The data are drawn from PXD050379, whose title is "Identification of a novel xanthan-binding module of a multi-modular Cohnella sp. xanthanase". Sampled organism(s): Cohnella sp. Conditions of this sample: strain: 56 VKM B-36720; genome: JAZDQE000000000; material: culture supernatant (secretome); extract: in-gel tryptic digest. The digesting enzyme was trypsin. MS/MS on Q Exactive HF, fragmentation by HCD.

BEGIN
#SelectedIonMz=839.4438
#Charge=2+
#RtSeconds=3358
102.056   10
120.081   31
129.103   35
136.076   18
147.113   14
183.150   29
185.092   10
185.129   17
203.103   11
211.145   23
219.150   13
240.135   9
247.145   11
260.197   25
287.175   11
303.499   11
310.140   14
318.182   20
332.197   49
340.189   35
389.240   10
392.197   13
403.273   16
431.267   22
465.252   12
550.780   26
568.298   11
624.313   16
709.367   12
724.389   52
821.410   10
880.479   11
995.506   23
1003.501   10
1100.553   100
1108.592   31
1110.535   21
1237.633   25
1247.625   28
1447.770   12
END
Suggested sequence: IAFVFPGQGAQAVGMGK [fairly confident]
Mods: none
Chemical formula: C77H120N20O20S
Calculated monoisotopic mass: 1676.8708 Da
Error: +1.3 ppm
Share of listed intensity explained: 48%
Bonds covered: 7 of 16
Neutral mass: 1676.873 Da
Annotation: y1 147.113, y4 392.197, y11 1003.501, y12 1100.553, y12++ 550.780, y13 1247.625, y13++ 624.313, b2 185.129, b3 332.197, b4 431.267, y1-H2O 129.103, a4 403.273, internal-AFV 318.182, internal-AFVF 465.252, immonium F 120.081